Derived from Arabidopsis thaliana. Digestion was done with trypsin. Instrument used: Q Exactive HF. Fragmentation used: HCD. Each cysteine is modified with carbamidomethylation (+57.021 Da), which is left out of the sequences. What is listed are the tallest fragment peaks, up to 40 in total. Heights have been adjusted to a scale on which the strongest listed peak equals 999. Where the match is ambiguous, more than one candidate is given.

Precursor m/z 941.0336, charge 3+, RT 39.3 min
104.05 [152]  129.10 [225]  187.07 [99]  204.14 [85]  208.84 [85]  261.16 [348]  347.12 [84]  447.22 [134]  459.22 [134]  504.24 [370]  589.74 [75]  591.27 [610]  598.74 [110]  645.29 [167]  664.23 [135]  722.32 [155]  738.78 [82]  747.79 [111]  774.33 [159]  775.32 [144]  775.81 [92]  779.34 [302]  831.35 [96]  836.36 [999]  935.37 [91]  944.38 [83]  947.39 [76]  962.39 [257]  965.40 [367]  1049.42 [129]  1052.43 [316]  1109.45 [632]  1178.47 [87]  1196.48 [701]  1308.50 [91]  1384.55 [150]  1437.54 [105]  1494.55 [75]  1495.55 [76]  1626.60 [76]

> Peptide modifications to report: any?
No modifications to list.

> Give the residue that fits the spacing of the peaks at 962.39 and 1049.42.
The observed gap, 87.03, agrees with the residue mass of serine (S), 87.03.

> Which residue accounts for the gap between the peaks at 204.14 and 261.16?
A gap of 57.02 fits glycine (G), residue mass 57.02.

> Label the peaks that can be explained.
y2 +GK (204.14), y3 +G (261.16), y5 +GE (447.22), y6 +G (504.24), y7 +S (591.27), y8 +M (722.32), y9 +G (779.34), y10 +G (836.36), y11 +E (965.40), y12 +S (1052.43), y13 +G (1109.45), y14 +S (1196.48), y14²⁺ (598.74), y16 +GM (1384.55), b5 (459.22), b7 +GE (645.29), b8 +E (774.33), b9 +G (831.35), b10 +M (962.39), b11 +S (1049.42), b14 +SGD (1308.50), b15 +E (1437.54), b16²⁺ +G (747.79), y1-H2O (129.10), y11-H2O (947.39), y14-H2O (1178.47), y14-H2O²⁺ (589.74), b10-H2O (944.38), b16-H2O²⁺ (738.78), internal-EG (187.07), internal-SSGD (347.12), imm. M (104.05)

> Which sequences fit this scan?
GGKSEGEEGMSSGDEGMSGSEGGMSGGEGGK 99%